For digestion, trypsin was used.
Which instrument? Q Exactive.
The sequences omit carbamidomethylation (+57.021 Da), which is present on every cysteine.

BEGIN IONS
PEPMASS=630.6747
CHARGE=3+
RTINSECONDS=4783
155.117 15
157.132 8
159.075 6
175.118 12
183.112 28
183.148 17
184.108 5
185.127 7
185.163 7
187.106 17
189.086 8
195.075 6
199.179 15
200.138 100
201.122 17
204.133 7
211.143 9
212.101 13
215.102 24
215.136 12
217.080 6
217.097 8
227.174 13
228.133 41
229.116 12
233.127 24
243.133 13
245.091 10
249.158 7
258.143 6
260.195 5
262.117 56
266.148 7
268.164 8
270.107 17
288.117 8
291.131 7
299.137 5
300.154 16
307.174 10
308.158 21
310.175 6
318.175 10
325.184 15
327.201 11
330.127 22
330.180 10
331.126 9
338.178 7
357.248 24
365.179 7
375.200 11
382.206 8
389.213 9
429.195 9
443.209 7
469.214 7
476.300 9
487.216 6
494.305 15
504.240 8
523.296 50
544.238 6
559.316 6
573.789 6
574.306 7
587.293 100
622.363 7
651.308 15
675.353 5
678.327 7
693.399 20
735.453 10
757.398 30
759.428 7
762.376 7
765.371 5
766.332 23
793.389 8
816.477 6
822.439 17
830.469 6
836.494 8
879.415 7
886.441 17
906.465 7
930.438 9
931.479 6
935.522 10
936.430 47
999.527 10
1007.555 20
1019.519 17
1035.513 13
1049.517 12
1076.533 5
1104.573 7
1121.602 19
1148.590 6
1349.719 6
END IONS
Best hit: NLVDVDLNGNTLQHPIK
Estimated confidence: 99%
Calculated monoisotopic mass: 1889.0007 Da
Precursor mass error: +0.8 ppm
Neutral mass: 1889.002 Da
Marked peaks: 200.14: a2, 228.13: b2, 260.20: y2, 310.18: b3-NH3, 327.20: b3, 330.13: internal DVD, 357.25: y3, 429.20: internal VDVD, 443.21: internal DVDL, 494.31: y4, 622.36: y5, 675.35: y12++, 735.45: y6, 836.49: y7, 1007.56: y9, 1104.57: y10-NH3, 1121.60: y10, 1349.72: y12